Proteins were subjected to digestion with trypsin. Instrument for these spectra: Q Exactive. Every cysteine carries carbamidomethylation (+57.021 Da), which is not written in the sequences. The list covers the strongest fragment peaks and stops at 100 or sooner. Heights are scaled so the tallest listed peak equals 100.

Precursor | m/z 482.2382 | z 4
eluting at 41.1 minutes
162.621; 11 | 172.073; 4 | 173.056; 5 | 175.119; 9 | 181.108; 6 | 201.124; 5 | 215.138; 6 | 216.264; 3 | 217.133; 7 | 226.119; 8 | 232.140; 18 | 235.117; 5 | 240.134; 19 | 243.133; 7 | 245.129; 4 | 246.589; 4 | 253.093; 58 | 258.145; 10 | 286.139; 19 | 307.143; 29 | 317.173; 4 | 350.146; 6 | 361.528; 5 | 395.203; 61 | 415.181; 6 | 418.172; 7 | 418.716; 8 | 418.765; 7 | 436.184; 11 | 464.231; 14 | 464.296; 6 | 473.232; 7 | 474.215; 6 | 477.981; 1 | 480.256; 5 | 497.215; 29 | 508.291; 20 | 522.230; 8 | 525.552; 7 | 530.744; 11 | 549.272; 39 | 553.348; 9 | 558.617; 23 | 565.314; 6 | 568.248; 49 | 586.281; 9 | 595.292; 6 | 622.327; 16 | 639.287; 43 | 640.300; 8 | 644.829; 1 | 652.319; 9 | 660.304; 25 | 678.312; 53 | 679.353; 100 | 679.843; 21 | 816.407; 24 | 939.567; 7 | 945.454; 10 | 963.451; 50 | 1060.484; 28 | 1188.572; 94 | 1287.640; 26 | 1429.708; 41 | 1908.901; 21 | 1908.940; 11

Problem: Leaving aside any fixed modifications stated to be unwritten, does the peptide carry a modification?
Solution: Negative.

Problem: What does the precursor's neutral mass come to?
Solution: 1924.924 Da, calculated as (m/z − 1.00728) × 4.

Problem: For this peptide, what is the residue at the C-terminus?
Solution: R = arginine.

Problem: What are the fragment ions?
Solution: 172.073 (GN internal) | 175.119 (y1) | 217.133 (PF-CO internal) | 232.140 (y2) | 245.129 (PF internal) | 253.093 (b2) | 350.146 (b3) | 395.203 (y3) | 473.232 (y8++) | 477.981 (prec-NH3++++) | 497.215 (b4) | 508.291 (y4) | 522.230 (y9-NH3++) | 530.744 (y9++) | 558.617 (y15+++) | 568.248 (b5) | 586.281 (y10-NH3++) | 622.327 (y5) | 639.287 (b6) | 679.353 (y6) | 679.843 (y12++) | 816.407 (y7) | 945.454 (y8) | 1060.484 (y9) | 1188.572 (y10) | 1287.640 (y11) | 1429.708 (y13)

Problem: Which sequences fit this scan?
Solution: HDPFAAVKDEHGNIYGR (high, 99%)

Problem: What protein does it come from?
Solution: N-acyl-aliphatic-L-amino acid amidohydrolase (acy1, A0A6P6J6T5, Carassius auratus), residues 105 to 121.

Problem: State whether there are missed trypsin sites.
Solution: Missed cleavage count: 1; located after K8.